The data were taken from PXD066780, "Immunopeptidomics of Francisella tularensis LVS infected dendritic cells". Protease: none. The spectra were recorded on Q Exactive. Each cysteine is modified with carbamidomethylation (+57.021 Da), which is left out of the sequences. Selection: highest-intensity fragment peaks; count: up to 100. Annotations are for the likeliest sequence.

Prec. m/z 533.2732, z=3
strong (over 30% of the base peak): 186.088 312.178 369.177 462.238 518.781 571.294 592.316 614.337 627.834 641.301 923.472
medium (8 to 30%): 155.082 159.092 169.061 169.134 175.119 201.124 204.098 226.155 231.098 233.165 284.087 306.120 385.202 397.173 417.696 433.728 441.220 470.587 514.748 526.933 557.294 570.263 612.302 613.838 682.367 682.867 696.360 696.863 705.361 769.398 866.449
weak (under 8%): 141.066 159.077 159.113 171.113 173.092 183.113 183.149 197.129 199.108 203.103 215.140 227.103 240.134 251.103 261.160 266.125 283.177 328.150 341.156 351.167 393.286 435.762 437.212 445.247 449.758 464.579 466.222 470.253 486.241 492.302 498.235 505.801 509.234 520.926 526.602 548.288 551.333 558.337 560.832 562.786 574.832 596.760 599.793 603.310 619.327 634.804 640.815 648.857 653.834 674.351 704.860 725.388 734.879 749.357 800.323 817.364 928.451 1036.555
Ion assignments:
155.082,int GP
159.077,a2
169.061,b2-18
171.113,int IG
175.119,y1
226.155,int PK
233.165,int LF-28
261.160,int LF
283.177,int GPK
284.087,b3-18
312.178,y2
385.202,y6^2+
397.173,b4-18
433.728,y7^2+
441.220,y3
462.238,y8^2+
470.253,b9-18^2+
518.781,y9^2+
570.263,y4
592.316,y10^2+
641.301,y5
648.857,y11^2+
734.879,y13^2+
769.398,y6
866.449,y7
923.472,y8
1036.555,y9
Ranking:
1. EGDLFIGPKAEEHR (prob. 50%)
2. EGDIFIGPKAEEHR (prob. 50%)
Mass alone cannot separate the I and L versions.
Measured neutral mass: 1596.798 Da